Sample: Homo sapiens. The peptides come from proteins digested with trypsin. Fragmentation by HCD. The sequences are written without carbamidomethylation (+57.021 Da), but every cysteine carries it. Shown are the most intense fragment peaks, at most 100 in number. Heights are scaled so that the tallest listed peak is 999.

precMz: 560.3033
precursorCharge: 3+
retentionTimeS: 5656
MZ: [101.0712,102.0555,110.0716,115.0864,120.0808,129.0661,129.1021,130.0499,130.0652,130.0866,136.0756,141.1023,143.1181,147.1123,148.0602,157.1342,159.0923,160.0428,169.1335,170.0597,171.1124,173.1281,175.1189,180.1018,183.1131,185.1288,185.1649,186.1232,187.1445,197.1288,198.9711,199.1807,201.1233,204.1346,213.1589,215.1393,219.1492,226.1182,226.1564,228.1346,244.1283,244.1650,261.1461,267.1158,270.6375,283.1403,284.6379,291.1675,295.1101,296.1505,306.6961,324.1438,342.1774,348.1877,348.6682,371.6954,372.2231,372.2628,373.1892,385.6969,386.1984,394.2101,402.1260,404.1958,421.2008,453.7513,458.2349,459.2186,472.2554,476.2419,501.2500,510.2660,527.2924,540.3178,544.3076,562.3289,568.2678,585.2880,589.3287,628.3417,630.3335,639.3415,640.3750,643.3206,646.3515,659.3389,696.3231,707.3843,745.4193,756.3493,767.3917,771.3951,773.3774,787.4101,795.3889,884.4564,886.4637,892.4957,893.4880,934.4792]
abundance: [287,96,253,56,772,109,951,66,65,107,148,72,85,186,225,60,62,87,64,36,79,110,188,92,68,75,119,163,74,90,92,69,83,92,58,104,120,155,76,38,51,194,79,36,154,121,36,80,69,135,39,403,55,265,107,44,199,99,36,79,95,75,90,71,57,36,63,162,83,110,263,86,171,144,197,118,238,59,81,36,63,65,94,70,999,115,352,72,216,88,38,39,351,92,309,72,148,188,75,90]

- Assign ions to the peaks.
  147.11 [y1 +K], 204.13 [y2 +G], 291.17 [y3 +S], 348.19 [y4 +G], 476.24 [y5 +Q], 589.33 [y6 +L], 646.35 [y7 +G], 745.42 [y8 +V], 892.50 [y9 +F], 186.12 [b2 +GK], 527.29 [b5 +QNV], 640.38 [b6 +I], 787.41 [b7 +M(+15.99)], 394.21 [b7++], 934.48 [b8 +F], 129.10 [y1-H2O], 130.09 [y1-NH3], 458.23 [y5-H2O], 459.22 [y5-NH3], 628.34 [y7-H2O], 510.27 [b5-NH3], 385.70 [b7-NH3++], 342.18 [int QNV], 101.07 [Q immonium], 120.08 [F immonium]

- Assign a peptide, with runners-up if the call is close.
  * GKQNVIM(+15.99)FVGLQGSGK - 0.99

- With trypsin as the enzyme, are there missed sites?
  The missed-cleavage count is 1, with no cut after K2.